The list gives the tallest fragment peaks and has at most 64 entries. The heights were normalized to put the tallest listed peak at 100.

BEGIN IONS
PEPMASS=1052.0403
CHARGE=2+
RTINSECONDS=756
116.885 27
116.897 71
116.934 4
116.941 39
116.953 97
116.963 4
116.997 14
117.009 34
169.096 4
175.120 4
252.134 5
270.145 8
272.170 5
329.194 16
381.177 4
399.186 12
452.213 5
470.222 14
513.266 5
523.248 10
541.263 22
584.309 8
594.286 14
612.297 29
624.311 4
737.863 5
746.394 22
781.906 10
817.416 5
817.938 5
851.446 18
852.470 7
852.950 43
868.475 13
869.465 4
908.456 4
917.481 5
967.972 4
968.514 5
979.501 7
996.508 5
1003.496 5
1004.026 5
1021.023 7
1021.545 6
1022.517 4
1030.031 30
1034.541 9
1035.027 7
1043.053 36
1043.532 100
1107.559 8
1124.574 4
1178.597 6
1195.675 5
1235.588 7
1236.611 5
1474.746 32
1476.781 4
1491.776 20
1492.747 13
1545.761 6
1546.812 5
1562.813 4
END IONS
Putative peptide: PATEAAAPAQAQQPATGGRGPR
Assignment confidence: very high
Modified residues: none; Elemental formula: C87H143N31O30; Error: +2.1 ppm; Explained intensity: 54%; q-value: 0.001; From protein: Small ribosomal subunit protein uS5 (rpsE, A0A2N8I790); Residues: 10-31; Species: Akkermansia muciniphila; Observed mass: 2102.066 Da; Order not fixed by the main ion series: P8-Q10, P14-R19
Peak assignments:
b2: 169.096
y1: 175.120
b3-H2O: 252.134
b3: 270.145
y2: 272.170
y3: 329.194
b4-H2O: 381.177
b4: 399.186
b5-H2O: 452.213
b5: 470.222
a6: 513.266
b6-H2O: 523.248
b6: 541.263
b7-H2O: 594.286
b7: 612.297
internal PAQAQQ: 624.311
y15^2: 746.394
y16^2: 781.906
y17^2: 817.416
y9-NH3: 851.446
y18^2: 852.950
y9: 868.475
b10: 908.456
y19^2: 917.481
b11: 979.501
y21^2: 1003.496
p-H2O^2: 1043.053
p-NH3^2: 1043.532
b12: 1107.559
y11: 1124.574
y12-NH3: 1178.597
b13: 1235.588
y15-NH3: 1474.746
y15: 1491.776
y16-NH3: 1545.761
y16: 1562.813

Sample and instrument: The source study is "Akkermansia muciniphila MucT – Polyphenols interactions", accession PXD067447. Sample organism: Akkermansia muciniphila ATCC BAA-835. Sample conditions: strain: MucT (ATCC BAA-835); material: cells; medium: basal medium; treatment: vehicle control; time: 21 h. The enzyme used for digestion was trypsin. The instrument in this experiment was Orbitrap Exploris 480; ions were fragmented by HCD.